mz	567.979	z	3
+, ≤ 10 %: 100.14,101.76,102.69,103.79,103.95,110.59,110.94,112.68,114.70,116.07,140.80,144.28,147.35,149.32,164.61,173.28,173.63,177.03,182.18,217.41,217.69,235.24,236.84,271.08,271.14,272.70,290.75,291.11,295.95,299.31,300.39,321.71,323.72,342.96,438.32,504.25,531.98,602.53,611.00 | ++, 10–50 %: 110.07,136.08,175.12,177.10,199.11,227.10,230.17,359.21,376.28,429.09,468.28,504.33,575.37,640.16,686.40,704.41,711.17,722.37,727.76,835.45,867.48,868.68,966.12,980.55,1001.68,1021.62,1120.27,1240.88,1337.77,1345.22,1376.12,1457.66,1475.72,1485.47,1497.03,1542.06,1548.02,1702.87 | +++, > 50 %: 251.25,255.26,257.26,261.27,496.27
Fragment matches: 496.27 is b2 | 376.28 is y1 | 575.37 is y3 | 230.17 is whole tag | 136.08 is imm Y | 722.37 is b4 | 359.21 is b1 | 704.41 is y4 | 867.48 is y5 | 468.28 is a2 | 504.33 is y2 | 835.45 is b5 | 110.07 is imm H | 980.55 is y6 | 686.40 is y4-H2O
What it could be: {"(tmt)-EHPELYEAQK(tmt)": "confident, 99%"}
Formula: C71[13C]8H122N16[15N]2O23 | Intensity explained: 32% | Protein: NADH dehydrogenase [ubiquinone] 1 alpha subcomplex assembly factor 4 (MGAL_10B070690, A0A8B6G580) | Residues: 53-62 | Organism: Mytilus galloprovincialis | Measured neutral mass: 1700.915 Da | Residues whose order the peaks leave open: P3-E4

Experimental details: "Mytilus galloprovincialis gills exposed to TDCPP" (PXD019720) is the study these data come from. Source organism: Mytilus galloprovincialis. The sample: run type: fraction series; material: gills; mixed conditions: control, solvent control (acetone) and TDCPP 10 µg/L at 7 and 28 days; extract: high pH reversed-phase peptide fraction; fraction: fraction 2. Digestion of the proteins employed trypsin. Recorded on LTQ Orbitrap Elite.